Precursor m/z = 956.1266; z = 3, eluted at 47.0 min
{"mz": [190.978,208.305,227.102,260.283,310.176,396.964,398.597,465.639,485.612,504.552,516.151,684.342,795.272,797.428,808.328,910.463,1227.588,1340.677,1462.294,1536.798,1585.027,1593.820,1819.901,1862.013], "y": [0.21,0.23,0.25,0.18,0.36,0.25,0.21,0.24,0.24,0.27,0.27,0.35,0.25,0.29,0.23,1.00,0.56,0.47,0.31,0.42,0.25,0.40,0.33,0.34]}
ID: GEGENAVWGFPEGPVLTEEALHETAAR
P(correct): 0.90
Monoisotopic mass: 2865.3570 Da
Mass error: +0.4 ppm
Explained intensity: 51%
Protein's organism: Chaetomium thermophilum
Neutral mass: 2865.358 Da
Order not shown by the fragments: G1-F10, P11-E12, P14-V15, T17-A20, H22-R27
Peak labels: 910.463 -> y17++; 1227.588 -> y11+; 1340.677 -> y12+; 1536.798 -> y14+; 1593.820 -> y15+; 684.342 -> y6+; 1819.901 -> y17+; 797.428 -> y7+; 227.102 -> int PE

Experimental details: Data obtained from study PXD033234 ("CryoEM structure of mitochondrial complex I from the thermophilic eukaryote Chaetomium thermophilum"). Biological source: Thermochaetoides thermophila. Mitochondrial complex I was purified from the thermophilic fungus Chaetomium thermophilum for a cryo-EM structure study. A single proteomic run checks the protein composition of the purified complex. Sample conditions: material: purified mitochondrial complex I. Cleavage enzyme: trypsin. These are HCD spectra acquired on Orbitrap Fusion Lumos.